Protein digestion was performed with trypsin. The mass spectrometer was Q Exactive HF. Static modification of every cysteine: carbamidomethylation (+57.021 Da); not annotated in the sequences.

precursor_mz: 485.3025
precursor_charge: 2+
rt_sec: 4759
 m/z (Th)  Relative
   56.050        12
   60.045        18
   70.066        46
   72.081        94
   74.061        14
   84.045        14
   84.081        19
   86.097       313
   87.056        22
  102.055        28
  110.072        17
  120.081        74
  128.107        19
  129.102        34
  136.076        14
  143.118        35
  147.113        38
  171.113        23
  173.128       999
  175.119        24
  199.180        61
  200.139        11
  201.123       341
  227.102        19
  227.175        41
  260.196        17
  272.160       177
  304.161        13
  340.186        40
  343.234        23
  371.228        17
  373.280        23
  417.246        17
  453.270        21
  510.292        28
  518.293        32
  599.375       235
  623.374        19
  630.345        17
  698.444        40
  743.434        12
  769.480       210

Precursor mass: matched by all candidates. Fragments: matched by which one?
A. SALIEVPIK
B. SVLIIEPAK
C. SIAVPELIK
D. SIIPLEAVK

Answer: C

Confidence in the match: firm, 99%
Peak annotations: 147.11 is y1, 260.20 is y2, 373.28 is y3, 599.38 is y5, 698.44 is y6, 769.48 is y7, 201.12 is b2, 272.16 is b3, 371.23 is b4, 129.10 is y1-H2O, 60.05 is a1, 173.13 is a2, 343.23 is a4, 143.12 is AV-CO internal, 171.11 is AV internal, 199.18 is LI-CO internal, 227.10 is PE internal, 227.18 is LI internal, 340.19 is PEL internal, 453.27 is PELI internal, 70.07 is imm. P, 72.08 is imm. V, 84.05 is imm. E-H2O, 84.08 is imm. K-NH3, 86.10 is imm. L/I, 102.06 is imm. E